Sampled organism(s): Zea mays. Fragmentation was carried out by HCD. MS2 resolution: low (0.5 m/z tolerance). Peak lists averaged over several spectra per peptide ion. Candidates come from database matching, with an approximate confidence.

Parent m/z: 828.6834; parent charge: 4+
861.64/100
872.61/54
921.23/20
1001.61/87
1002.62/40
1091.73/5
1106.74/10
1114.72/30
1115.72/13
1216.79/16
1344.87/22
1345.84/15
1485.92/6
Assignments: 872.61 y7, 1001.61 y8, 1114.72 y9, 1344.87 y11, 1106.74 b10, 861.64 b17 2+, 1002.62 y8 isotope, 1115.72 y9 isotope, 1345.84 y11 isotope
Putative peptide: VHILTDGRDVLDGSSVGFVETLENDLLELR (confidence 0.60)